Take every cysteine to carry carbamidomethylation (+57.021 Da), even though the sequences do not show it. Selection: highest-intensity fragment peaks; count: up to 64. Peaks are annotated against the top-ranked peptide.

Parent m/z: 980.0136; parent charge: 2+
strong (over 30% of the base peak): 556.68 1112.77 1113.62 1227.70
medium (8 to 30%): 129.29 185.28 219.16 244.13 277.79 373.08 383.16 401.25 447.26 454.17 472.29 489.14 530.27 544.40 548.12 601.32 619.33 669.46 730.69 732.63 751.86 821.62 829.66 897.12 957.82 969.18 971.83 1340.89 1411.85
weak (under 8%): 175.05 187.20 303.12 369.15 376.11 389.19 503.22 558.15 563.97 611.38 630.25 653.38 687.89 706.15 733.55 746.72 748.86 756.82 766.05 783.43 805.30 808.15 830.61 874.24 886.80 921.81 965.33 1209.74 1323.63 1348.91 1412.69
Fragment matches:
y1+ +R: 175.05
y2+ +K: 303.12
y5+ +AAV: 544.40
y10+: 1112.77
y10++: 556.68
y11+ +D: 1227.70
y12+ +L: 1340.89
y13+ +A: 1411.85
y15++ +ET: 821.62
b2+ +AF: 219.16
b4+ +VE: 447.26
b6+ +TA: 619.33
b7+ +L: 732.63
y11-H2O+: 1209.74
b5-H2O+: 530.27
b6-H2O+: 601.32
precursor-NH3++: 971.83
y10+ isotope: 1113.62
y13+ isotope: 1412.69
Peptide call: AFVETALDPENLDAAVKR
How sure: almost certain
Not ruled out: n/a
Molecular formula: C86H139N23O29 | Share of listed intensity explained: 53%

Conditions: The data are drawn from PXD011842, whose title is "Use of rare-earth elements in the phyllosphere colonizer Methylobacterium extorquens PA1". The sample is from Methylorubrum extorquens PA1. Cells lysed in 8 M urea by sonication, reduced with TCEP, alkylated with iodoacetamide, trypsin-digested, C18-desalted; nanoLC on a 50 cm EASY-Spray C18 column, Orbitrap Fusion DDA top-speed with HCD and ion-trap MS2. Proteins were cut into peptides with trypsin. Recorded with HCD fragmentation (instrument: Orbitrap Fusion). Fragment m/z values are accurate only to about 0.5.